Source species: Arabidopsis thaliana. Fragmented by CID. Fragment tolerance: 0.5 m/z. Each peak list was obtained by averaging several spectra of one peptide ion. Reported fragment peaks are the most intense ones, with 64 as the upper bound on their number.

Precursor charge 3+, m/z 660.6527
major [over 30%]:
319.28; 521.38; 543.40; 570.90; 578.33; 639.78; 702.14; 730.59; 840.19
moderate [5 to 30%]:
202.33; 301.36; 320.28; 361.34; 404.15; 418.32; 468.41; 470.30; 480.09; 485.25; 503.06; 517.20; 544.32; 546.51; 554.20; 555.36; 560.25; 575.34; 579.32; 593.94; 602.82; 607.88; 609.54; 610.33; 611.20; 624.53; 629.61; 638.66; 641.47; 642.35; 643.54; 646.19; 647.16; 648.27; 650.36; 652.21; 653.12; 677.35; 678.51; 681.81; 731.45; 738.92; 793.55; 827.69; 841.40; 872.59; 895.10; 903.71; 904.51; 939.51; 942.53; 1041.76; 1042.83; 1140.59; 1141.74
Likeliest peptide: [iTRAQ8plex]-YSNSDAVVYVGC[Carbamidomethyl]GER
Conf.: very high
Chemical formula: C77[13C]7H130N23[15N]O29S
Matched intensity: 52%
Backbone bonds with an ion: 9 of 14
Taxon: Arabidopsis thaliana
Residues the ladder does not order: S2-A6, G13-E14
Fragment ions: y3+ at 361.34 | b1+ at 468.41 | y8++ at 470.30 | y4+ or b7++ at 521.38 | y10-H2O++ at 546.51 | b2+ or y10++ at 555.36 | y5-H2O+ at 560.25 | b8++ at 570.90 | y5+ at 578.33 | y5+ isotope at 579.32 | a3+ at 641.47 | b9-H2O++ at 643.54 | y6+ at 677.35 | y6+ isotope at 678.51 | b10++ at 702.14 | b11++ at 730.59 | y7+ at 840.19 | b14++ at 903.71 | y8+ at 939.51 | b6+ at 942.53 | b7+ at 1041.76 | b7+ isotope at 1042.83 | b8+ at 1140.59 | b8+ isotope at 1141.74